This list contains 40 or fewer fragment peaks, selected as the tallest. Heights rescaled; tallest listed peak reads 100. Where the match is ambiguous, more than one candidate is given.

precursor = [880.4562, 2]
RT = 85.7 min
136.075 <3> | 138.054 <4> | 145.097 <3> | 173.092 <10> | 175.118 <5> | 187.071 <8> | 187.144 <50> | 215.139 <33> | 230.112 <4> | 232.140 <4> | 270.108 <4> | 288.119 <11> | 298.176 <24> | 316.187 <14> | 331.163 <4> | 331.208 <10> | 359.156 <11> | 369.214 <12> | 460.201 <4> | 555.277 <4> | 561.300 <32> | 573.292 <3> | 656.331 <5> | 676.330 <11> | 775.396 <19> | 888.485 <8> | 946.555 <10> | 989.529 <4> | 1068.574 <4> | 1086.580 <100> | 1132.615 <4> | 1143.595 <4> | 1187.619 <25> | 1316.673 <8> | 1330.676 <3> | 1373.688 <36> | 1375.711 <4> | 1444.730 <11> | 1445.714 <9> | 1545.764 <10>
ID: TLTAGETPTIVDTEVGR (99%)
Elemental formula: C74H126N20O29
Calculated mass: 1758.9000 Da
Mass error: -1.2 ppm
Bond coverage: 14 of 16
Neutral mass: 1758.898 Da
Order not shown by the fragments: T1-L2, T13-E14
Assigned peaks:
y(10) 1086.580
a(2) 187.144
y(13) 1373.688
b(2) 215.139
y(5) 561.300
y(11) 1187.619
b(3)-H2O 298.176
y(7) 775.396
b(3) 316.187
b(4)-H2O 369.214
int(GET) 288.119
y(6) 676.330
y(14) 1444.730
int(TAGE) 359.156
y(3) 331.208
y(15) 1545.764
int(TA) 173.092
int(GE) 187.071
y(8) 888.485
y(12) 1316.673
y(1) 175.118
b(7)-H2O 656.331
b(6)-H2O 555.277
y(9) 989.529
y(2) 232.140
int(GET-H2O) 270.108
y(10)-H2O 1068.574
int(TAG) 230.112
int(TA-CO) 145.097
b(6) 573.292

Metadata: Sample species: Glycine max. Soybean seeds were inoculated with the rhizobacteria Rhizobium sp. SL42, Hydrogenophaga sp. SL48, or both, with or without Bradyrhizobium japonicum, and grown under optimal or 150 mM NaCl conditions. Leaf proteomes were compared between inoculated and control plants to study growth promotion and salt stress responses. Experimental condition: material: leaf; setting: growth chamber, vermiculite; time: 28 days after planting. Proteins were proteolysed with trypsin. Measured on Q Exactive HF.